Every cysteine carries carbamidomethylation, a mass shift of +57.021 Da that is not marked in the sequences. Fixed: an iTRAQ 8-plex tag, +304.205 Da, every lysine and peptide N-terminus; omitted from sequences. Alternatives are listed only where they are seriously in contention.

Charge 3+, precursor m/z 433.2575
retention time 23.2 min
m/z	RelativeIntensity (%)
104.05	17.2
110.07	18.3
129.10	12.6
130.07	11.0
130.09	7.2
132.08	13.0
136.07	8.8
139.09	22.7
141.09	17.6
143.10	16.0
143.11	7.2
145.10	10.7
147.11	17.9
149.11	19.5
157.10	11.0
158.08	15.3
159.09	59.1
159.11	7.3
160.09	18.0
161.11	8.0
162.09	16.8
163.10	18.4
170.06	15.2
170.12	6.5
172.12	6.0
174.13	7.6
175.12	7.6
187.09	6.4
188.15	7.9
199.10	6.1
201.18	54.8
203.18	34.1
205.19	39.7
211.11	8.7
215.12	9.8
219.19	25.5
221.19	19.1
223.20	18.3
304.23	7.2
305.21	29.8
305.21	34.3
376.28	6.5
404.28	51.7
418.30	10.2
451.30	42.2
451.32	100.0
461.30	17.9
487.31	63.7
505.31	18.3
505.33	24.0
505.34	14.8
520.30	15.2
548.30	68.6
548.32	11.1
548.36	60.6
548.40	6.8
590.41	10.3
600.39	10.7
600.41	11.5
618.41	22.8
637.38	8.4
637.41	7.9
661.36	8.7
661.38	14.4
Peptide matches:
1. AGDIDAK	0.80
2. something unlisted	0.20
Observed mass: 1296.751 Da
Assigned peaks:
ion	m/z
y1	451.32
y2-17	505.33
a3	520.30
b3	548.30
y3	637.38
b4	661.38

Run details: The biological source of the sample is Felis catus. Experimental condition: time: 7 days post-infection. enzyme=trypsin. Tandem mass spectra were obtained on TripleTOF 5600.